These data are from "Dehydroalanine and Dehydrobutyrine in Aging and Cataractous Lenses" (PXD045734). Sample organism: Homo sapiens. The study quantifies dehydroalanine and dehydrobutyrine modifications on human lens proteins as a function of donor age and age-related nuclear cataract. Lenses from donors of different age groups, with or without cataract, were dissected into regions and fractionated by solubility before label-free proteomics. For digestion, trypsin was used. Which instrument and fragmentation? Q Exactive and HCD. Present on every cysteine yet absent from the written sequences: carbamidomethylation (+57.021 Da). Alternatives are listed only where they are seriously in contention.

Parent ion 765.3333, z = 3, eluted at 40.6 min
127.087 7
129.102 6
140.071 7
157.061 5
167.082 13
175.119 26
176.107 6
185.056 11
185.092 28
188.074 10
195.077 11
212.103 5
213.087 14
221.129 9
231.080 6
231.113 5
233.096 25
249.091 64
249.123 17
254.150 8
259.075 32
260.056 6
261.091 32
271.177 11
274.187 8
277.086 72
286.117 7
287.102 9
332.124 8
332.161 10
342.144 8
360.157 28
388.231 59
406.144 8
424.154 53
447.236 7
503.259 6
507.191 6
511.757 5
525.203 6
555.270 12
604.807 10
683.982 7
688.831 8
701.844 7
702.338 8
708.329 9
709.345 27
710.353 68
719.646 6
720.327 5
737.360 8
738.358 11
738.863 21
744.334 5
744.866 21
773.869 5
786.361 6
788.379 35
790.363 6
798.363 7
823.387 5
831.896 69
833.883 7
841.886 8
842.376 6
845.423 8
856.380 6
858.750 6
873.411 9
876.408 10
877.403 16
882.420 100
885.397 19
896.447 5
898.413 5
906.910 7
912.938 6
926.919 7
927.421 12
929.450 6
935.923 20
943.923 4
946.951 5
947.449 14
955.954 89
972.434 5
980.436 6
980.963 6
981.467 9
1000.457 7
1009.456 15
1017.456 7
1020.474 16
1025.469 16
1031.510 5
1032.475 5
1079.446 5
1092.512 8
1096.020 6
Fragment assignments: nothing assigned
Matches: no peptide assigned